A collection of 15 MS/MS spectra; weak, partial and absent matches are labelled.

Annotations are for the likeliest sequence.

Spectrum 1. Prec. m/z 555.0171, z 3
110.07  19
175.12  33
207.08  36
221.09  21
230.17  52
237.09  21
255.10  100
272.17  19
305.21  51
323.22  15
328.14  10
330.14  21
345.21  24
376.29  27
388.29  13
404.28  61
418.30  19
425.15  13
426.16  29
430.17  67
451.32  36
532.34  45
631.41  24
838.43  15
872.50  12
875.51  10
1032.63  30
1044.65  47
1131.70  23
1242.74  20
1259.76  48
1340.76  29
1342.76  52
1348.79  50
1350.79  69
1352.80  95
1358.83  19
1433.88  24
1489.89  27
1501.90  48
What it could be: unknown

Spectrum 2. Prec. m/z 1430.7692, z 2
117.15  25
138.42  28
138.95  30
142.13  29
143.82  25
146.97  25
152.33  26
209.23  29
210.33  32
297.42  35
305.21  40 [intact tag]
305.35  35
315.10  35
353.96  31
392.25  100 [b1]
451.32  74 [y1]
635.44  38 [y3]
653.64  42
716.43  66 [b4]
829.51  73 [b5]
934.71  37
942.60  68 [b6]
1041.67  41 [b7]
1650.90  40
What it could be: {"[+304.2071]-SPQVILVNM[+15.9949]ASFPEC[+45.9877]TAAAIK[+304.2071]": "90%"}
Protein: Ribosome-recycling factor, mitochondrial (Mrrf, Q9D6S7)
Position in protein: 140-160

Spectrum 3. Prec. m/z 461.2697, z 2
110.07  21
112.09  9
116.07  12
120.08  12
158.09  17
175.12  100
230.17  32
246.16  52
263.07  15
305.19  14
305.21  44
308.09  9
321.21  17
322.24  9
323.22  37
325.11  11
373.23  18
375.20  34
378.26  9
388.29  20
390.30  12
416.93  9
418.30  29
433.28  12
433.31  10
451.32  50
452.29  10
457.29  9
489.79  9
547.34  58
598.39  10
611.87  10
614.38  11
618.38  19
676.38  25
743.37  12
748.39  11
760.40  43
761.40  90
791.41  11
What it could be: not identified

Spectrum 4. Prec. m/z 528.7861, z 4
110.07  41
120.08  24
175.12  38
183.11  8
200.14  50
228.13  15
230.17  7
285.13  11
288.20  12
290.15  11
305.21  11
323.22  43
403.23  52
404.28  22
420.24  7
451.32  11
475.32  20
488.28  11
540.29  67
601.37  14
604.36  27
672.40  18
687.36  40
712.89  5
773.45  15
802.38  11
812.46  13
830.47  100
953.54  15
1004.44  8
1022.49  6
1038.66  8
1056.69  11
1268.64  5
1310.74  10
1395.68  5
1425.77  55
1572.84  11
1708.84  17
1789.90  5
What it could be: unassigned

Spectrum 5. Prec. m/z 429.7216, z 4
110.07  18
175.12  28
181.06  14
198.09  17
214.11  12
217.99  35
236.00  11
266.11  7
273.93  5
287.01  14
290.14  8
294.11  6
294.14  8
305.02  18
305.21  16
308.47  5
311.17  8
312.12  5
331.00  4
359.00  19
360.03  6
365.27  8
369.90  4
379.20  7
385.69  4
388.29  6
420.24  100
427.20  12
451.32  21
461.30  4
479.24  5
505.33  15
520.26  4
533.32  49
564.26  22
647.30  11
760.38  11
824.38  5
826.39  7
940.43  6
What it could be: no reliable match

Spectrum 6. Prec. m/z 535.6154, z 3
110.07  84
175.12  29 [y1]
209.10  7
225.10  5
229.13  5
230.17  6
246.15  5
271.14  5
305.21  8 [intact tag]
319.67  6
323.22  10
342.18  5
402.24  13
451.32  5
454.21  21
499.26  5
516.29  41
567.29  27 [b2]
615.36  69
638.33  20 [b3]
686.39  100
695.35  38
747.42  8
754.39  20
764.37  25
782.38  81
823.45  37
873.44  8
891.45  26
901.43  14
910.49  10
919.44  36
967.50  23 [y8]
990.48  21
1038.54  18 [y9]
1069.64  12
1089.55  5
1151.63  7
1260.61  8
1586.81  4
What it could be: {"[+304.2071]-IC[+45.9877]AQPGPERQR": "40%"}

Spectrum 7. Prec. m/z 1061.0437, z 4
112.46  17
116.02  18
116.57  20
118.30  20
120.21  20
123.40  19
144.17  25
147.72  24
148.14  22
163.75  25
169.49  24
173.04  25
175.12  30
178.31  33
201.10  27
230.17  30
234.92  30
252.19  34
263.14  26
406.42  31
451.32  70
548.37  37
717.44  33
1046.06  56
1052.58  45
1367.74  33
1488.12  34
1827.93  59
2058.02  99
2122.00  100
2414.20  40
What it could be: unassigned

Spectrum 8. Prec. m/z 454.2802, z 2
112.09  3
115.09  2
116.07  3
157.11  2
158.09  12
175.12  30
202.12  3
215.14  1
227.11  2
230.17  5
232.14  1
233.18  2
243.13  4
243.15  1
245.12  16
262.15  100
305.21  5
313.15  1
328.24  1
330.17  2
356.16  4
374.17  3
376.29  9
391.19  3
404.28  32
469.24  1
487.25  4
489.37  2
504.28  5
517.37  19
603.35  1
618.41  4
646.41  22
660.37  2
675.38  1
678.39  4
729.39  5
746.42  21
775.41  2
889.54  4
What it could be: no peptide assigned

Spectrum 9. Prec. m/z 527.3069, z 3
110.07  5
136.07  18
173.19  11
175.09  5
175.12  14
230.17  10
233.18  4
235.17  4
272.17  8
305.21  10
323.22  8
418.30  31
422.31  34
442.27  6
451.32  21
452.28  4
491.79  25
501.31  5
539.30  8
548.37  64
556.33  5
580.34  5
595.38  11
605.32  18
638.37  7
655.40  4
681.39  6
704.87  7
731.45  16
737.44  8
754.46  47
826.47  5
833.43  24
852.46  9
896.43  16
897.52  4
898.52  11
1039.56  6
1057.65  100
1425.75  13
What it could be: none found

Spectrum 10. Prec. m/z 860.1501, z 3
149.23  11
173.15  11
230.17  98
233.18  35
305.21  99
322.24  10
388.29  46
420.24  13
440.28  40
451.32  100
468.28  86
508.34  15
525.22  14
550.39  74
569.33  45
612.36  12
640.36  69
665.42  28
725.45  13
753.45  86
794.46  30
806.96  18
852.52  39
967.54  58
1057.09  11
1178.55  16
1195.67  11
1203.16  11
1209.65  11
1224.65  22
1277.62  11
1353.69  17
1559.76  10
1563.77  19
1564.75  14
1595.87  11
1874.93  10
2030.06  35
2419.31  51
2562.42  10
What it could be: no reliable match

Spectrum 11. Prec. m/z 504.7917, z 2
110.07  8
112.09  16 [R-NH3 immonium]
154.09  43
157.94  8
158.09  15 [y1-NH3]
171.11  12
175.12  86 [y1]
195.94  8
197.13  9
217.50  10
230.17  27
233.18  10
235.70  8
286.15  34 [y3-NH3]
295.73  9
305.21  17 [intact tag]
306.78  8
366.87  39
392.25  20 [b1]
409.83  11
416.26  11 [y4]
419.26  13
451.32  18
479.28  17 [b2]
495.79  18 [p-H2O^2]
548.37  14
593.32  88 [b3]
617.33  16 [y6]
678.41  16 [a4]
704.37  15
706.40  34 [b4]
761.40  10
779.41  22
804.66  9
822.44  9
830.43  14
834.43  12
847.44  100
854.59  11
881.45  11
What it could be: {"[TMTpro]-SSNLAGR": "45%"}

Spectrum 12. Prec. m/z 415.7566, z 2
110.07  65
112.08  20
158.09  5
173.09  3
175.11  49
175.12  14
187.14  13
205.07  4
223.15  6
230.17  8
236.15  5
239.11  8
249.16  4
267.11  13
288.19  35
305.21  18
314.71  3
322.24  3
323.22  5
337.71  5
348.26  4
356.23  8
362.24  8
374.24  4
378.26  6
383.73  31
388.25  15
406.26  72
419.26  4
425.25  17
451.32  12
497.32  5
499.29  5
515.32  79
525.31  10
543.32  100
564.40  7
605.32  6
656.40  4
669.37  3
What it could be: no peptide assigned

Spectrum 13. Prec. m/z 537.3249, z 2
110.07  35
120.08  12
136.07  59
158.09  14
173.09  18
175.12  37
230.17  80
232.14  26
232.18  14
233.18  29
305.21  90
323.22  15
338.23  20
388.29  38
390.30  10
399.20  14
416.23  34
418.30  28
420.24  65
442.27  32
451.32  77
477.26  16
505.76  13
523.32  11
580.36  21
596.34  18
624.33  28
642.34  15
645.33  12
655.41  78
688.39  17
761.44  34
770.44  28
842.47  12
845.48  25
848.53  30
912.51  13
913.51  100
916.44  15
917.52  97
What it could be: none found

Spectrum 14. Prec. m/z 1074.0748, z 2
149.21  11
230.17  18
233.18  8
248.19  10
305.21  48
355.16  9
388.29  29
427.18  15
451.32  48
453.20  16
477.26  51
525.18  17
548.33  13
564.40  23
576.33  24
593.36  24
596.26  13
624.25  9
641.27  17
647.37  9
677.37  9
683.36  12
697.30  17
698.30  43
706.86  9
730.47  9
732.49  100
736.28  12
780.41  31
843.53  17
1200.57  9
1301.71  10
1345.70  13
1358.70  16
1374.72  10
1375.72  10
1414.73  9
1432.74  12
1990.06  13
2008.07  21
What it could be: no peptide assigned

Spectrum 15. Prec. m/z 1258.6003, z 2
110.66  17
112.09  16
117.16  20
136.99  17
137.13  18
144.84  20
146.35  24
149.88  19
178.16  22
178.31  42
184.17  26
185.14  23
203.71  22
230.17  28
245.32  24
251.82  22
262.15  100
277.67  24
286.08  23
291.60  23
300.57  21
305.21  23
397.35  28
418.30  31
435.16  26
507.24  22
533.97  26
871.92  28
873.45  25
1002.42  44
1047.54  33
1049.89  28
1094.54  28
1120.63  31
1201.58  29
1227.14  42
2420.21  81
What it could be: no peptide assigned

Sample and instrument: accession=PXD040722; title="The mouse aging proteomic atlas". organism=Mus musculus. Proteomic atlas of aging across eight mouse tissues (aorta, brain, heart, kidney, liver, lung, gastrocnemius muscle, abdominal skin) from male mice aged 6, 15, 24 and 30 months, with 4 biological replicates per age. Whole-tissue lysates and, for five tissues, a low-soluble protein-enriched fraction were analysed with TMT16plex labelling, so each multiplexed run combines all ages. For digestion, trypsin was used. Spectra from Orbitrap Fusion Lumos.